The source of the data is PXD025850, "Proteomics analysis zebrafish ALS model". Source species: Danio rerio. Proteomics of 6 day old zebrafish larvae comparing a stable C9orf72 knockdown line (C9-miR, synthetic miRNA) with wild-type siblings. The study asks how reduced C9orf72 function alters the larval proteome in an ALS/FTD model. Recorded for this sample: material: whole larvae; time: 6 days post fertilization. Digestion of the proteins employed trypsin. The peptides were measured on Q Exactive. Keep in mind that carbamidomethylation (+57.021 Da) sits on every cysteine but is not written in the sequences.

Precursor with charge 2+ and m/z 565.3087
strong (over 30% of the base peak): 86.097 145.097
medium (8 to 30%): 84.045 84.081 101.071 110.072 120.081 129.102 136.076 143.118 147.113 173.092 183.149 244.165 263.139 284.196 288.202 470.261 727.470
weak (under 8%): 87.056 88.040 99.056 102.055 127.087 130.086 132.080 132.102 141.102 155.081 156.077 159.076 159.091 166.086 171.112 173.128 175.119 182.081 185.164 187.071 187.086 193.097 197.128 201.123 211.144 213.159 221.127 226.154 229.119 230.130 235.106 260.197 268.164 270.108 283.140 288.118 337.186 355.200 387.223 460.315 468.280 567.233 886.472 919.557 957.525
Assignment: TADDPGLSLIK
Confidence: confident
Formula: C49H84N12O18
Mass error: +0.2 ppm
Matched intensity: 56%
Bond coverage: 6 of 10
Protein: Dolichyl-diphosphooligosaccharide--protein glycosyltransferase 48 kDa subunit (ddost, Q6NYS8)
Organism: Danio rerio
Residues whose order the peaks leave open: T1-A2, P5-L7, S8-L9
Explained peaks: 84.081 imm. K-NH3; 86.097 imm. L/I; 88.040 imm. D; 129.102 y1-H2O; 130.086 y1-NH3; 143.118 internal-GL-CO; 145.097 a2; 147.113 y1; 155.081 b2-H2O; 159.076 internal-AD-CO; 171.112 internal-GL; 173.092 b2; 173.128 internal-LS-CO; 187.071 internal-AD; 201.123 internal-LS; 260.197 y2; 268.164 internal-PGL; 270.108 b3-H2O; 288.118 b3; 355.200 internal-PGLS; 460.315 y4; 468.280 internal-PGLSL; 470.261 y9-H2O^2; 727.470 y7; 957.525 y9